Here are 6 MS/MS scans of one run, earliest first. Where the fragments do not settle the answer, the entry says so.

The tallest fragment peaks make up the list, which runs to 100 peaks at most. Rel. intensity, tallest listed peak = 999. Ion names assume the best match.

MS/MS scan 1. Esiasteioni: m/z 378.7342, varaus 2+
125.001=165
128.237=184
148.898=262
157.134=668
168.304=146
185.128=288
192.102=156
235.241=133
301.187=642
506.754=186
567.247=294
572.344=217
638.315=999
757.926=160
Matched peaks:
301.19	y3 +PGK
572.34	y6 +VAT
185.13	b2 +AL
157.13	a2
Peptide: ALVATPGK (prob. 35%)

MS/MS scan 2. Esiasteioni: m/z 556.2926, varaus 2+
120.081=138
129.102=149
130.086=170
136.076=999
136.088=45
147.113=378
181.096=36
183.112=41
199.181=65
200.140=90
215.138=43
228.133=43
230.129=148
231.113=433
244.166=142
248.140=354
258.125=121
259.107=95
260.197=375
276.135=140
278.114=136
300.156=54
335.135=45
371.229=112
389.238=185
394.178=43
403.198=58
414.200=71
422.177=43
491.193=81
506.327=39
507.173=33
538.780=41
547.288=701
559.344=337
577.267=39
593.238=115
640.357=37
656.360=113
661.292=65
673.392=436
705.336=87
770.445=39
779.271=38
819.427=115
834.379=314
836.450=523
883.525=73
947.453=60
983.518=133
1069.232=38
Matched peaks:
147.11	y1 +K
260.20	y2 +I
389.24	y3 +E
559.34	y5 +GI
673.39	y6 +N
836.45	y7 +Y
983.52	y8 +F
276.14	b2 +QF
129.10	y1-18
130.09	y1-17
371.23	y3-18
656.36	y6-17
819.43	y7-17
258.13	b2-18
259.11	b2-17
593.24	b5-17
705.34	b6-18
834.38	b7-18
947.45	b8-18
248.14	a2
547.29	precursor-18^2+
278.11	int YN
300.16	int GIE
335.14	int YNG
414.20	int NGIE
120.08	imm(F)
136.08	imm(Y)
Peptide: QFYNGIEIK (prob. 99%)
Molecular formula: C52H78N12O15 | Mass error: -0.3 ppm | Matched intensity: 79% | Bond coverage: 7 of 8 | Taxon: Homo sapiens

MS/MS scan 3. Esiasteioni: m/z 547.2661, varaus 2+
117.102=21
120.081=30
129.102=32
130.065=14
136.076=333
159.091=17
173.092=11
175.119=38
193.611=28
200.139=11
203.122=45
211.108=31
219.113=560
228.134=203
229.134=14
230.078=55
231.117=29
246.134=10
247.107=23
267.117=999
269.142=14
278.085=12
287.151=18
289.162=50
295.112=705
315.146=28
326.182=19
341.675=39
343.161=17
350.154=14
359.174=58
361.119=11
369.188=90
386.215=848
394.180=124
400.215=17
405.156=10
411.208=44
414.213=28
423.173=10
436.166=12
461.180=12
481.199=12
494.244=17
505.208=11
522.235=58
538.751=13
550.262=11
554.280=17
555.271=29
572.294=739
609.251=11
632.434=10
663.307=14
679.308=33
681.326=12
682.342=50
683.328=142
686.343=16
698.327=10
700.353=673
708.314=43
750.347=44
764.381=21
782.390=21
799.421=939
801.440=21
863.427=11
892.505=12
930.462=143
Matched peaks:
175.12	y1 +R
289.16	y3 +GG
386.22	y4 +P
193.61	y4^2+
572.29	y5 +W
700.35	y6 +Q
799.42	y7 +V
400.22	y7^2+
930.46	y8 +M
295.11	b2 +YM
394.18	b3 +V
522.24	b4 +Q
708.31	b5 +W
369.19	y4-17
555.27	y5-17
683.33	y6-17
782.39	y7-17
505.21	b4-17
267.12	a2
494.24	a4
538.75	precursor-17^2+
200.14	int VQ-28
203.12	int MV-28
228.13	int VQ
231.12	int MV
287.15	int QW-28
315.15	int QW
359.17	int MVQ
414.21	int VQW
136.08	imm(Y)
159.09	imm(W)
Peptide: YMVQWPGGR (prob. 99%)
Molecular formula: C50H72N14O12S | Mass error: +0.1 ppm | Matched intensity: 83% | Bond coverage: 7 of 8 | Taxon: Homo sapiens

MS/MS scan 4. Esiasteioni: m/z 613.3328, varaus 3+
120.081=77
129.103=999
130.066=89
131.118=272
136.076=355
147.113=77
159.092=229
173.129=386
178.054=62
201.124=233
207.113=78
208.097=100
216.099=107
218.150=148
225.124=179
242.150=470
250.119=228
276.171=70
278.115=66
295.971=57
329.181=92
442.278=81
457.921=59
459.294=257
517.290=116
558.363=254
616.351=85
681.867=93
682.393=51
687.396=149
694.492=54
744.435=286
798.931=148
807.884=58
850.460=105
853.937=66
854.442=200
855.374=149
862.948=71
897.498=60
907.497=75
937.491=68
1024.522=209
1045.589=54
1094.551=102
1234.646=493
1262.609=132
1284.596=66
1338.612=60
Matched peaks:
147.11	y1 +K
218.15	y2 +A
459.29	y4 +LQ
558.36	y5 +V
744.44	y6 +W
907.50	y7 +Y
1234.65	y10 +PET
681.87	y11^2+ +K
798.93	y13^2+ +SF
862.95	y14^2+ +Q
242.15	b2 +IQ
329.18	b3 +S
1094.55	b9
129.10	y1-18
201.12	y2-17
853.94	y14-18^2+
854.44	y14-17^2+
225.12	b2-17
1262.61	b10-18
216.10	int QS
276.17	int FK
120.08	imm(F)
136.08	imm(Y)
159.09	imm(W)
Peptide: IQSFKPETYWVLQAK (prob. 99%)
Molecular formula: C88H132N20O23 | Mass error: -0.5 ppm | Matched intensity: 65% | Bond coverage: 11 of 14 | Taxon: Homo sapiens

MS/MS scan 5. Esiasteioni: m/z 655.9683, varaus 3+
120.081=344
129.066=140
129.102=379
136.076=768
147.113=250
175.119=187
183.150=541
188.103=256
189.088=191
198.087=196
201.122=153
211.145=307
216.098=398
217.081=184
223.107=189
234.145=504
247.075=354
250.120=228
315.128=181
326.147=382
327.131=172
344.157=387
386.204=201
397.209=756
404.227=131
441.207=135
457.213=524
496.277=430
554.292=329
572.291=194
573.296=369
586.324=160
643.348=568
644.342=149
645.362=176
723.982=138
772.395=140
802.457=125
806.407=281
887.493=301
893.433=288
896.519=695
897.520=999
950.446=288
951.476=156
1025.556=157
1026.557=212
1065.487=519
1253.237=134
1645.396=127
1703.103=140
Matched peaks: no assignments
Peptide: no reliable match

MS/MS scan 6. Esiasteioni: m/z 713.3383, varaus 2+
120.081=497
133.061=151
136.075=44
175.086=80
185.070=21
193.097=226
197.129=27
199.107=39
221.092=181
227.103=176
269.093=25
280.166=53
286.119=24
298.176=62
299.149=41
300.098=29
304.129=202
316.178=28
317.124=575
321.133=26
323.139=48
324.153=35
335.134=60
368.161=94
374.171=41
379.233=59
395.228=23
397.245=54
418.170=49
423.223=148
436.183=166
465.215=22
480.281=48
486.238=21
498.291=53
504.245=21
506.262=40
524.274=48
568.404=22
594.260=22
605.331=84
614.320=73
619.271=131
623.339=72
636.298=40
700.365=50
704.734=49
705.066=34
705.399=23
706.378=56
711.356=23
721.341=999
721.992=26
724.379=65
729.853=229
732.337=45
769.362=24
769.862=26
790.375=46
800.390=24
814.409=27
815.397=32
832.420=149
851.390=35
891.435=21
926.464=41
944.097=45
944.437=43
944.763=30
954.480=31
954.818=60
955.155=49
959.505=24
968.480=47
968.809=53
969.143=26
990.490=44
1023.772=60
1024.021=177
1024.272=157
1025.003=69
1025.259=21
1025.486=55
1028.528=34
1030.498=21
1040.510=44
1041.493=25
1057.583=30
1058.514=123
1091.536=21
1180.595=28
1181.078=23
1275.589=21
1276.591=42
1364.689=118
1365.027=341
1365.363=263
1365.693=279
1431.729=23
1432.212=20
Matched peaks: no assignments
Peptide: none found

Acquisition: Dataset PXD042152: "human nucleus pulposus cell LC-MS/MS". This sample is of Homo sapiens origin. Co-immunoprecipitation proteomics in human nucleus pulposus cells to find interaction partners and lysine methylation of proteins regulating TFEB activity, such as PPP1CA and the methyltransferase SUV39H2, in intervertebral disc degeneration. One antibody pull-down was compared with an IgG control pull-down. Conditions of this sample: material: nucleus pulposus cells; treatment: antibody immunoprecipitation; extract: co-immunoprecipitate, SDS-PAGE in-gel digest. The proteins had been digested by trypsin. Spectra were recorded on Q Exactive using HCD fragmentation.